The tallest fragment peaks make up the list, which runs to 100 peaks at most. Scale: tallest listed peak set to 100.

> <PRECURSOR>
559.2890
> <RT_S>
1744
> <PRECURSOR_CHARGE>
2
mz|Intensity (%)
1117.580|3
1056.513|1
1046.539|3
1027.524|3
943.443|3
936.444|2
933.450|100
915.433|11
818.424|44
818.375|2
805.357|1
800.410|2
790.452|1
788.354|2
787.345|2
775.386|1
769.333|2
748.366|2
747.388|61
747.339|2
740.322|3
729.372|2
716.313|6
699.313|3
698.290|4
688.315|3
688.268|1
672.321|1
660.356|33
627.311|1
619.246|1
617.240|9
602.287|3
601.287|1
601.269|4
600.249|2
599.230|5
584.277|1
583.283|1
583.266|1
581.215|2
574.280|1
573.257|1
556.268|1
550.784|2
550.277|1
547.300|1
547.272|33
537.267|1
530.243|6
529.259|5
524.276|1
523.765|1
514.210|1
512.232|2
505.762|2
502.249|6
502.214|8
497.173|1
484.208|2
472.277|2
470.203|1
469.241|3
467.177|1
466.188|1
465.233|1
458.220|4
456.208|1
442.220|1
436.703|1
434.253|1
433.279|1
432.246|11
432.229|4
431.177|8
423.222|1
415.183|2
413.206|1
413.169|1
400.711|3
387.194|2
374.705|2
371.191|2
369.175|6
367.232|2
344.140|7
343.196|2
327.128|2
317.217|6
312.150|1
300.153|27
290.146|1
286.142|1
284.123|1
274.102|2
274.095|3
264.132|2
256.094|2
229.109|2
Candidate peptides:
#1 ALDASLDDVAK	99%
Calculated monoisotopic mass: 1116.5663 Da
Precursor mass error: -2.5 ppm
Explained intensity: 70%
Cleavages seen: 8 of 10
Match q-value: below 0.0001
Protein match: Aminopeptidase (CCNA_02588, A0A0H3CB14)
Residues the ladder does not order: V9-K11
Fragment ions:
int(DAS-H2O) 256.094
int(DAS) 274.102
int(DVA) 286.142
b3 300.153
y3 317.217
a4 343.196
b4 371.191
y8-H2O++ 400.711
int(SLDD) 431.177
y4 432.246
b5 458.220
y10++ 523.765
y5-H2O 529.259
y5-NH3 530.243
y5 547.272
prec-H2O++ 550.277
prec-NH3++ 550.784
y6 660.356
y7-H2O 729.372
y7 747.388
y8-H2O 800.410
y8 818.424
y9-H2O 915.433
y9 933.450
y10 1046.539

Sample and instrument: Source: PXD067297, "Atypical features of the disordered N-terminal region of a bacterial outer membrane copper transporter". Sample species: Caulobacter vibrioides NA1000. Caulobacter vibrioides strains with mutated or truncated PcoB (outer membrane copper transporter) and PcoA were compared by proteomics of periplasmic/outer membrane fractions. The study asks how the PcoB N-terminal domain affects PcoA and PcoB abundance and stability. The sample: strain: NA1000; medium: PYE. enzyme=trypsin. Instrument | timsTOF Pro.